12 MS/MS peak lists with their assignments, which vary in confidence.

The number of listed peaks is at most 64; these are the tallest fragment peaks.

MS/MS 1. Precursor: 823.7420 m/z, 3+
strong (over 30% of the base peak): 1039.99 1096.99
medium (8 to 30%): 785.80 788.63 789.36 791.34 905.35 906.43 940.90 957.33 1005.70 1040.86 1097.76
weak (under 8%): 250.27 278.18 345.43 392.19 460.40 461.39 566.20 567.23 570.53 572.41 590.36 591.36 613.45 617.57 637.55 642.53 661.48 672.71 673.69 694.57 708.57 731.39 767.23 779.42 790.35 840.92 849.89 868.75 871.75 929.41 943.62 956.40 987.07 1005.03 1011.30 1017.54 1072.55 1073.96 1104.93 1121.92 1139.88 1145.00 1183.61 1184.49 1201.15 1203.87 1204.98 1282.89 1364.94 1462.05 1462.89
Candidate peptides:
1. [Carbamidomethyl]-GYNPGLLVHPDLAYLQAEGGGDR [70%]
Peaks accounted for:
| m/z | ion |
|---|---|
| 250.27 | a2 |
| 278.18 | b2 |
| 392.19 | b3 |
| 572.41 | y6-18 |
| 590.36 | y6 |
| 591.36 | y6 iso1 |
| 785.80 | y22^3 |
| 789.36 | y8 |
| 790.35 | y8 iso1 |
| 791.34 | y15-18^2 or y15-17^2 |
| 905.35 | b16^2 |
| 906.43 | y17^2 |
| 940.90 | b17^2 |
| 1005.03 | b18^2 |
| 1039.99 | y20^2 |
| 1096.99 | y21^2 |

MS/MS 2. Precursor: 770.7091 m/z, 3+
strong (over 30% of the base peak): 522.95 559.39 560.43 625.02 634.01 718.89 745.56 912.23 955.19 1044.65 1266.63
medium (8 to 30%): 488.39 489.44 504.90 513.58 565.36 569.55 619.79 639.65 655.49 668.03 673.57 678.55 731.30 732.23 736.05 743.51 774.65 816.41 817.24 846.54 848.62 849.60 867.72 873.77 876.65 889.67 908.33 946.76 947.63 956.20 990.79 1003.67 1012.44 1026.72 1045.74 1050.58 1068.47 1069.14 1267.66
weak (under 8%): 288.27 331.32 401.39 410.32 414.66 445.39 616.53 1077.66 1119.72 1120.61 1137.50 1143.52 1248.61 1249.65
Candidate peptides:
1. [Delta:H(2)C(2)]-VFHYFESNSEPTTWASIIR [70%]
Peaks accounted for:
| m/z | ion |
|---|---|
| 288.27 | y2 |
| 401.39 | y3 |
| 410.32 | b3 |
| 488.39 | y4 |
| 489.44 | y4 iso1 |
| 522.95 | y9^2 |
| 559.39 | y5 |
| 569.55 | b9^2 |
| 625.02 | b10-18^2 |
| 634.01 | b10^2 |
| 673.57 | b11-18^2 |
| 731.30 | y13^2 |
| 745.56 | y6 |
| 774.65 | b13-18^2 |
| 846.54 | y7 |
| 849.60 | b6 |
| 876.65 | b14^2 |
| 912.23 | b15^2 |
| 947.63 | y8 |
| 955.19 | b16^2 |
| 1012.44 | b17^2 |
| 1044.65 | y9 |
| 1045.74 | y9 iso1 |
| 1050.58 | b8 |
| 1068.47 | b18^2 |
| 1137.50 | b9 |
| 1248.61 | b10-18 |
| 1249.65 | b10-18 iso1 |
| 1266.63 | b10 |
| 1267.66 | b10 iso1 |

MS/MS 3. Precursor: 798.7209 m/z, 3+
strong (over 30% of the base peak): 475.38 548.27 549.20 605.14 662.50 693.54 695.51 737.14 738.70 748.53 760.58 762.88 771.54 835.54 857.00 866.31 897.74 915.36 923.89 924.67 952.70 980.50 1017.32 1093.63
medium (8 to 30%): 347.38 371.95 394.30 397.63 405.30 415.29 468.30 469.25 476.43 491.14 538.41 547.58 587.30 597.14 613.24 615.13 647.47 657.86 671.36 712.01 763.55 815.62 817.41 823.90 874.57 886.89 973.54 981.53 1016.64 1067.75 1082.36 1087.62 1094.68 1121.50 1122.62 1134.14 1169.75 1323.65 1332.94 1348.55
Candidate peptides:
1. KGALETD[Carbamidomethyl]NSNSSAQVSTVGQTSR [25%]
2. [Carbamidomethyl]-KGALETDNSNSSAQVSTVGQTSR [20%]
3. KGALE[Carbamidomethyl]TDNSNSSAQVSTVGQTSR [15%]
4. K[Carbamidomethyl]GALETDNSNSSAQVSTVGQTSR [10%]
Peaks accounted for (first sequence):
| m/z | ion |
|---|---|
| 491.14 | y4 |
| 548.27 | y5 |
| 549.20 | y5 iso1 |
| 647.47 | y6 |
| 657.86 | b13-18^2 |
| 748.53 | y7 |
| 817.41 | y8-18 |
| 823.90 | b16^2 |
| 835.54 | y8 |
| 874.57 | b17^2 |
| 923.89 | b18^2 |
| 952.70 | b19^2 |
| 973.54 | b9 |
| 1016.64 | b20^2 |
| 1087.62 | b10 |

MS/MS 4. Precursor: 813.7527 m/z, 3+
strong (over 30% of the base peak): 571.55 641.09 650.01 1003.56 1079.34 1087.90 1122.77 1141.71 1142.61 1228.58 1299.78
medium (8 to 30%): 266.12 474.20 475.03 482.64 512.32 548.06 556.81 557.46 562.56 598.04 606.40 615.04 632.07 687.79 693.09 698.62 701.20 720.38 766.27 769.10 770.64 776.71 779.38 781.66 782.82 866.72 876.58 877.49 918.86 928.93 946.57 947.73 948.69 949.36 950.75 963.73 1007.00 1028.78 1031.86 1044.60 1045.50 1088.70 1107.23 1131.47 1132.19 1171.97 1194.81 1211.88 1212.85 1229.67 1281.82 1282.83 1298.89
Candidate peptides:
1. QVAVRPQSVFVSPPPKDNNLSC[Carbamidomethyl] [90%]
Peaks accounted for:
| m/z | ion |
|---|---|
| 266.12 | y2 |
| 571.55 | y10^2 |
| 615.04 | y11^2 |
| 641.09 | b12-18^2 |
| 650.01 | b12^2 or b18^3 |
| 698.62 | b13^2 |
| 866.72 | b8 |
| 947.73 | y8 or b9-18 |
| 948.69 | b9-17 |
| 1044.60 | y9 |
| 1045.50 | y9 iso1 |
| 1087.90 | b20^2 |
| 1131.47 | b21^2 |
| 1141.71 | y10 |
| 1142.61 | y10 iso1 |
| 1211.88 | b11 |
| 1228.58 | y11 |
| 1229.67 | y11 iso1 |
| 1298.89 | b12 |

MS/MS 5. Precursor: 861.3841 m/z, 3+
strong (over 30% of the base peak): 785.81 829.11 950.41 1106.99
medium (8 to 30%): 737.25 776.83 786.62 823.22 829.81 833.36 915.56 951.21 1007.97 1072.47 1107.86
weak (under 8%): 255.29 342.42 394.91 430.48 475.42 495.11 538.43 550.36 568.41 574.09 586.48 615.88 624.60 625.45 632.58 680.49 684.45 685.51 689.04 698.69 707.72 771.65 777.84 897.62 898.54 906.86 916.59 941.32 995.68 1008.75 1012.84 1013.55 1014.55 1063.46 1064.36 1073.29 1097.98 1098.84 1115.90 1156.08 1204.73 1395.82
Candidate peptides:
1. GS[Phospho]KSEDSELPPQTASEAPSEGSRR [50%]
2. GSKS[Phospho]EDSELPPQTASEAPSEGSRR [45%]
Peaks accounted for (first sequence):
| m/z | ion |
|---|---|
| 430.48 | y8^2 |
| 538.43 | y10^2 |
| 624.60 | y12^2 |
| 737.25 | y14^2 |
| 776.83 | y15-17^2 or y15-18^2 |
| 785.81 | y15^2 |
| 829.11 | parent-98^3 |
| 833.36 | y16-18^2 or y16-17^2 |
| 915.56 | b9-98 |
| 916.59 | b9-98 iso1 |
| 950.41 | y18^2 |
| 1007.97 | y19^2 |
| 1013.55 | b9 |
| 1014.55 | b9 iso1 |
| 1072.47 | y20^2 |
| 1106.99 | y21-18^2 or y21-17^2 |

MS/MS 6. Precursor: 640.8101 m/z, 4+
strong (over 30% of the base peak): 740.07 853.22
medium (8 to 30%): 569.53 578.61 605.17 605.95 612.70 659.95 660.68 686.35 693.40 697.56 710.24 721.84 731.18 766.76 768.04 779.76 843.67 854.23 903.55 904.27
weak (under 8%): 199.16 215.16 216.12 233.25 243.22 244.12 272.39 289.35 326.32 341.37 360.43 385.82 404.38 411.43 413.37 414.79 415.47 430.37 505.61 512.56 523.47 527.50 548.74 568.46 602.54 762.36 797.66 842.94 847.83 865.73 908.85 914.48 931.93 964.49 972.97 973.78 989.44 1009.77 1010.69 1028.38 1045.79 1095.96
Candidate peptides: no confident match

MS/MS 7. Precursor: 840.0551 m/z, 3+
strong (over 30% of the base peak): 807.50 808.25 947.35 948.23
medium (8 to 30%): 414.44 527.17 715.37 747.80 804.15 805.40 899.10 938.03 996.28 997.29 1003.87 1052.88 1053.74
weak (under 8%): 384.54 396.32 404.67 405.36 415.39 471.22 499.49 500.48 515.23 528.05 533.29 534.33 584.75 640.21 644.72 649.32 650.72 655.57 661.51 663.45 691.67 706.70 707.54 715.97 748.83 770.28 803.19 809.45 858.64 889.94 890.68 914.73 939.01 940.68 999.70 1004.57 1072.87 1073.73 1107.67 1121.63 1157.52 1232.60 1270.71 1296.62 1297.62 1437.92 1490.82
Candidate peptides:
1. NVMSAFGLTDDQVSGPPSAPAED[Carbamidomethyl]R [20%]
2. NVMSAFGLTDDQVSGPPSAPAE[Carbamidomethyl]DR [20%]
Peaks accounted for (first sequence):
| m/z | ion |
|---|---|
| 527.17 | y10^2 |
| 640.21 | b12^2 |
| 715.37 | y6 |
| 899.10 | y8 |
| 938.03 | b19^2 |
| 996.28 | y9 |
| 997.29 | y9 iso1 |

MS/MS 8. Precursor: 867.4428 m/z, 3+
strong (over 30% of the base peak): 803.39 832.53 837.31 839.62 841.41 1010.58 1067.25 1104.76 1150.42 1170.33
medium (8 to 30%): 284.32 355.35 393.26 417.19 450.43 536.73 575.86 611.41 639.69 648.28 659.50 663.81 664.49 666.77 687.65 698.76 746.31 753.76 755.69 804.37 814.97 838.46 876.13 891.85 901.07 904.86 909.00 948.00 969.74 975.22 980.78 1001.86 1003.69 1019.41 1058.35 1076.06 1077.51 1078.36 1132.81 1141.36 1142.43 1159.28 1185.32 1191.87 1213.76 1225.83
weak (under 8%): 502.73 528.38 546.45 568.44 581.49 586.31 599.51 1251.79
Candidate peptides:
1. [Carbamidomethyl]-LIALLANGEFHSGEQLGETLGMSR [55%]
Peaks accounted for:
| m/z | ion |
|---|---|
| 284.32 | b2 |
| 355.35 | b3 |
| 393.26 | y3 |
| 450.43 | y4 or b4-18 |
| 581.49 | b5 |
| 639.69 | y12^2 |
| 664.49 | y6 |
| 755.69 | b14^2 |
| 876.13 | b16^2 |
| 904.86 | b17^2 |
| 975.22 | y18^2 |
| 1010.58 | y19^2 |
| 1019.41 | b19^2 |
| 1067.25 | y20^2 |
| 1076.06 | b20^2 |
| 1104.76 | b21^2 |
| 1159.28 | y22^2 |
| 1170.33 | b22^2 |
| 1213.76 | b23^2 |

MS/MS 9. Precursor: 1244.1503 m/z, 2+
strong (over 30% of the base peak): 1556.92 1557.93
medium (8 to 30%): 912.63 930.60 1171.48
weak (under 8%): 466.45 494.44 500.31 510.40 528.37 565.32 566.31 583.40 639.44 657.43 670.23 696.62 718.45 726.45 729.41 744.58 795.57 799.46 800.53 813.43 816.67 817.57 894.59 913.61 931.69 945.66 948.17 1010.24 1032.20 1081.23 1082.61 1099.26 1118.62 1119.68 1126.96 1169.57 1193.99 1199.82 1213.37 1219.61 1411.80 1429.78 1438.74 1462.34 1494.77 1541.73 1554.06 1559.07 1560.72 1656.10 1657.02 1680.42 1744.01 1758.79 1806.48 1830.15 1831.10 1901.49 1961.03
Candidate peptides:
1. EITAIESSVPC[Carbamidomethyl]Q[Deamidated]LLESVLQELK [85%]
Peaks accounted for:
| m/z | ion |
|---|---|
| 510.40 | b5-18 |
| 528.37 | b5 |
| 639.44 | b6-18 |
| 657.43 | b6 |
| 726.45 | b7-18 |
| 799.46 | y7-17 |
| 800.53 | y7-17 iso1 |
| 813.43 | b8-18 |
| 816.67 | y7 |
| 912.63 | b9-18 |
| 913.61 | b9-18 iso1 |
| 930.60 | b9 |
| 931.69 | b9 iso1 |
| 945.66 | y8 |
| 1411.80 | b13-18 |
| 1429.78 | b13 |
| 1557.93 | y13 |
| 1559.07 | y13 iso1 |
| 1657.02 | y14 |

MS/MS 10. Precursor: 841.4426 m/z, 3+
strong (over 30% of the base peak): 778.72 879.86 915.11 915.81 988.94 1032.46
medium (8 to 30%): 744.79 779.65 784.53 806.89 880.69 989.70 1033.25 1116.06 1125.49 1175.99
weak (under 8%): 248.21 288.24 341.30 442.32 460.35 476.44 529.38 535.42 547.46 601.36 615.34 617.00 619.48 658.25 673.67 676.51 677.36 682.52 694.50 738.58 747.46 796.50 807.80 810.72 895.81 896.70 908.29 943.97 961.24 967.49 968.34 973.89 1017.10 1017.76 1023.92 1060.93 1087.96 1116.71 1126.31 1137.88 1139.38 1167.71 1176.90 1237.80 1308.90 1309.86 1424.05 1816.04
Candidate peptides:
1. TATE[Carbamidomethyl]SFASDPILYRPVAVALDTK [65%]
2. [Carbamidomethyl]-TATESFASDPILYRPVAVALDTK [10%]
Peaks accounted for (first sequence):
| m/z | ion |
|---|---|
| 248.21 | y2 |
| 442.32 | b4-18 |
| 535.42 | y10^2 |
| 617.00 | y11^2 |
| 673.67 | y12^2 |
| 744.79 | y20-18^3 or y20-17^3 |
| 747.46 | b7-18 |
| 778.72 | y14^2 |
| 784.53 | y21^3 |
| 796.50 | b14-18^2 |
| 879.86 | y16^2 |
| 915.11 | y17^2 |
| 967.49 | b9 |
| 988.94 | y18^2 or b18^2 |
| 1032.46 | y19^2 |
| 1116.06 | y20-18^2 |
| 1125.49 | y20^2 |
| 1175.99 | y21^2 |

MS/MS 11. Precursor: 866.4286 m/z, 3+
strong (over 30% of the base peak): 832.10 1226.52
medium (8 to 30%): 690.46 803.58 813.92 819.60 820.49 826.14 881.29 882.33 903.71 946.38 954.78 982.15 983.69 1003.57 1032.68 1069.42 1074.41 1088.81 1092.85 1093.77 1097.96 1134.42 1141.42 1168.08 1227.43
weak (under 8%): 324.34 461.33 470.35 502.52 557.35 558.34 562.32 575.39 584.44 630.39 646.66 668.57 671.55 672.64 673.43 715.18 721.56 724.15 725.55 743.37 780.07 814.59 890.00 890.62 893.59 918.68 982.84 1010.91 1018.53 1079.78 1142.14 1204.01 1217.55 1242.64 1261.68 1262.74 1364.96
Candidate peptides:
1. N[Deamidated]GFSSVQATQLQTTQSVEGATGSAVK [70%]
2. NGFSSVQ[Deamidated]ATQLQTTQSVEGATGSAVK [10%]
Peaks accounted for (first sequence):
| m/z | ion |
|---|---|
| 461.33 | y5 |
| 562.32 | y6 |
| 575.39 | b6-18 |
| 668.57 | y14^2 |
| 690.46 | y8 |
| 721.56 | b7 |
| 819.60 | y9 |
| 890.00 | b17^2 |
| 893.59 | b9 |
| 903.71 | y18^2 |
| 918.68 | y10 |
| 954.78 | b18^2 |
| 1018.53 | b20^2 |
| 1069.42 | b21^2 |
| 1088.81 | b22-18^2 |
| 1097.96 | b22^2 |
| 1134.42 | b11 |
| 1141.42 | b23^2 |
| 1226.52 | b25^2 |
| 1262.74 | b12 |

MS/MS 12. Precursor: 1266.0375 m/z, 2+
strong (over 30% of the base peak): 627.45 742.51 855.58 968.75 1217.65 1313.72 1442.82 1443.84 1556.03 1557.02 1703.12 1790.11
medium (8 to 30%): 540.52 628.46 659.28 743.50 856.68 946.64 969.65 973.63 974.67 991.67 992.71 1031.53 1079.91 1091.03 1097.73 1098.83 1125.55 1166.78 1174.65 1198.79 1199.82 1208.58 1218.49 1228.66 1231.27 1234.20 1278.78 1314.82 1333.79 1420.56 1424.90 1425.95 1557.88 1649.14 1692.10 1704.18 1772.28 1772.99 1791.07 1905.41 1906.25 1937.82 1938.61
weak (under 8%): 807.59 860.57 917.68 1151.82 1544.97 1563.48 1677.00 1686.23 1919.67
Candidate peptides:
1. S[Phospho]PSQDFSFIEDTEILDSAMYR [80%]
2. SPS[Phospho]QDFSFIEDTEILDSAMYR [15%]
Peaks accounted for (first sequence):
| m/z | ion |
|---|---|
| 540.52 | y4 |
| 627.45 | y5 |
| 628.46 | y5 iso1 |
| 742.51 | y6 or b6 |
| 855.58 | y7 |
| 856.68 | y7 iso1 |
| 968.75 | y8 |
| 969.65 | y8 iso1 |
| 991.67 | b9-98 |
| 1097.73 | y9 |
| 1098.83 | y9 iso1 |
| 1198.79 | y10 |
| 1199.82 | y10 iso1 |
| 1313.72 | y11 |
| 1314.82 | y11 iso1 |
| 1333.79 | b11 |
| 1424.90 | y12-18 |
| 1425.95 | y12-18 iso1 |
| 1442.82 | y12 |
| 1443.84 | y12 iso1 |
| 1556.03 | y13 |
| 1557.02 | y13 iso1 |
| 1563.48 | b13 |
| 1677.00 | b14 |
| 1692.10 | b15-98 |
| 1703.12 | y14 |
| 1704.18 | y14 iso1 |
| 1772.99 | b15-17 or y15-17 |
| 1790.11 | y15 |
| 1791.07 | y15 iso1 |

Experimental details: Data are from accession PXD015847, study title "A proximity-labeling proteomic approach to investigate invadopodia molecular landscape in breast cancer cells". The sample analysed here came from Homo sapiens. Protein cleavage by trypsin. Spectrometer: LTQ Orbitrap Velos. The fragment scans are low resolution (about ±0.5 m/z).